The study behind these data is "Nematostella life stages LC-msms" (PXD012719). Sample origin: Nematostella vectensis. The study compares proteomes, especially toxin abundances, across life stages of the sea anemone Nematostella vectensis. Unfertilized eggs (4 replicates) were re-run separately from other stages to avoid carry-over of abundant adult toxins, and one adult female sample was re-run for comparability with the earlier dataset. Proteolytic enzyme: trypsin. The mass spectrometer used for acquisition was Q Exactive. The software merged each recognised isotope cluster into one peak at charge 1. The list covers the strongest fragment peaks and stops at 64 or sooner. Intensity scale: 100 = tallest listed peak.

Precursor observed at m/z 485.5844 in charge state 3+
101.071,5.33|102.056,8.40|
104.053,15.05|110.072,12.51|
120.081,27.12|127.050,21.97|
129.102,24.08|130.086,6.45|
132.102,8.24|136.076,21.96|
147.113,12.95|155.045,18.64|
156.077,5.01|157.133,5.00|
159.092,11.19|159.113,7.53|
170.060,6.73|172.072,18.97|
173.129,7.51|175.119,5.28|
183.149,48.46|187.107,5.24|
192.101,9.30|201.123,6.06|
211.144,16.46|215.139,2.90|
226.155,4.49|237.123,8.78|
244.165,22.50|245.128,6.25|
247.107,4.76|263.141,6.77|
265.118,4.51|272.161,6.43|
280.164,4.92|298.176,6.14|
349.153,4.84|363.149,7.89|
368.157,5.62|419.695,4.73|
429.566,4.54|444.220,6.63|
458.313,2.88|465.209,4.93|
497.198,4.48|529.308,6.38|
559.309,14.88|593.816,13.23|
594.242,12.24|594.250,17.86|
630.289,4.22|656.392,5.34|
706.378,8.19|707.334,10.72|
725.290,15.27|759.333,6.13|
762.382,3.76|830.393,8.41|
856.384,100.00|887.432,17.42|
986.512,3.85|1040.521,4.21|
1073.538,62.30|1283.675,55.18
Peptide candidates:
1. GNPISVGWDREPK - 99%
Mods: none; Formula: C64H99N19O20; Calculated monoisotopic mass: 1453.7314 Da; Precursor error: -0.0 ppm; Cleavages seen: 9 of 12; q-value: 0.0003; Source protein: Ig-like domain-containing protein (NEMVEDRAFT_v1g246644, A7SPS1); Neutral mass: 1453.731 Da
Peak identities: immonium E 102.056 | y1-H2O+ 129.102 | y1-NH3+ 130.086 | y1+ 147.113 | b2-NH3+ 155.045 | immonium W 159.092 | b2+ 172.072 | y3++ 187.107 | y2-H2O+ 226.155 | y2+ 244.165 | PIS-H2O internal 280.164 | PIS internal 298.176 | y7++ 444.220 | y4+ 529.308 | y10++ 593.816 | y7+ 887.432 | y8+ 986.512 | y9+ 1073.538 | y11+ 1283.675